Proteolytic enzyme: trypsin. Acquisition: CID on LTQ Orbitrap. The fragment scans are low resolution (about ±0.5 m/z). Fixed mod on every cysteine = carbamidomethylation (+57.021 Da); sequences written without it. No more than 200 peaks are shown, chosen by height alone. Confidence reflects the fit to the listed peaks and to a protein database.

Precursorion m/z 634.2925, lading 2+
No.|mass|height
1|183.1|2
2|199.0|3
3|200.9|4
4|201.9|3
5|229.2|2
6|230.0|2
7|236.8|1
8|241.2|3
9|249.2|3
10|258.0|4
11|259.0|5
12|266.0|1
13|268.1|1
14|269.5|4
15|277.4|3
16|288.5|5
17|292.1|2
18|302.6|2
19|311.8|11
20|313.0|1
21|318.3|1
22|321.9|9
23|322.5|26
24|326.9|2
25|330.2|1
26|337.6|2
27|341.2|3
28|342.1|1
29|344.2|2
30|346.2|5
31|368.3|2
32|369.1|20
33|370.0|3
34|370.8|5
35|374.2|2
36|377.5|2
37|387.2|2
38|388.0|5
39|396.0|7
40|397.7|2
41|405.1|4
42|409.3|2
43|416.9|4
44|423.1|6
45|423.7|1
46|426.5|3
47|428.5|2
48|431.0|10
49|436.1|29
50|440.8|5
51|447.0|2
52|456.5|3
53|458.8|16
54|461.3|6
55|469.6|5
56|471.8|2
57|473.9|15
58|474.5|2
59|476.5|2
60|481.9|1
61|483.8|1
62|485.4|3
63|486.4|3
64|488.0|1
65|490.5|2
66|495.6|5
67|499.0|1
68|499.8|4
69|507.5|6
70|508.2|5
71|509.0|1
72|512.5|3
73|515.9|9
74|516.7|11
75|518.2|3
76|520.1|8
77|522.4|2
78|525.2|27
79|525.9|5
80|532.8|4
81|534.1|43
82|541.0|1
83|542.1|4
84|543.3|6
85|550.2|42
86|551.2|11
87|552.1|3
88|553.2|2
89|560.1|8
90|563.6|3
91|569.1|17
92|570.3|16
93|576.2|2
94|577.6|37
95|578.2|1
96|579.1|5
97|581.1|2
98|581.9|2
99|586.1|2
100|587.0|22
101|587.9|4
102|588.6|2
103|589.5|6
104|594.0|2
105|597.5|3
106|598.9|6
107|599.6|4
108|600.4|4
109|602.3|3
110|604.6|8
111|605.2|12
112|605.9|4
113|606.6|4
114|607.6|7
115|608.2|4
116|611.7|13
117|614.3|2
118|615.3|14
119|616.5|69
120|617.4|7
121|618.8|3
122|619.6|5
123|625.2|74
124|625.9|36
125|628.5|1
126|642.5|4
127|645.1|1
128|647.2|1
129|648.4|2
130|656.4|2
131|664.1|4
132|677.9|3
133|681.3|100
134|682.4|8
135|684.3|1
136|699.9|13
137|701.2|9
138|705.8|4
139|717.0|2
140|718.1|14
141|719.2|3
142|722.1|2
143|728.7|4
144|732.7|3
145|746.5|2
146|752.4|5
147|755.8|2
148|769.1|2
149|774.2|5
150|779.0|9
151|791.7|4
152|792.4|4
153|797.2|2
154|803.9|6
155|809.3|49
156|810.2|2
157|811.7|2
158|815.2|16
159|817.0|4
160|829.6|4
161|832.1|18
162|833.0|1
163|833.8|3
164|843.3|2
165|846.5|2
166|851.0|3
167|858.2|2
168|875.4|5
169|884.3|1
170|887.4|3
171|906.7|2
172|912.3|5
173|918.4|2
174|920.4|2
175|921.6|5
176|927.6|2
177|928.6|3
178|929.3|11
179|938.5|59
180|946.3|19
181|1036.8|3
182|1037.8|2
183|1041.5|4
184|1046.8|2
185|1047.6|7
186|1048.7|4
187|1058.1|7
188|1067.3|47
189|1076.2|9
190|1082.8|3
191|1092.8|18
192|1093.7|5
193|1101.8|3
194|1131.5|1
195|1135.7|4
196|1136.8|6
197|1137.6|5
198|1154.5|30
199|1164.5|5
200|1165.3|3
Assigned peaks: y2 +FR = 321.9; y3 +N = 436.1; y4 +N = 550.2; y5 +M = 681.3; y6 +Q = 809.3; y9 +TED = 1154.5; y9++ = 577.6; b3 +ITE = 344.2; b5 +DQ = 587.0; b6 +M = 718.1; b7 +N = 832.1; b8 +N = 946.3; b5-H2O = 569.1; b6-NH3 = 701.2; b7-NH3 = 815.2; b8-NH3 = 929.3; a4 = 431.0; parent-H2O++ = 625.2; y4 M+1 = 551.2; b5 M+1 = 587.9; y5 M+1 = 682.4; b6 M+1 = 719.2; y6 M+1 = 810.2; b7 M+1 = 833.0
Potential peptides:
  ITEDQMNNFR: good, 90%
  ITDEQMNNFR: speculative, 5%
The order of two neighbouring residues is in doubt.
Molecular formula: C52H82N16O19S
Theoretical neutral mass: 1266.5663 Da
Precursor error: +3.3 ppm
Backbone bonds with an ion: 7 of 9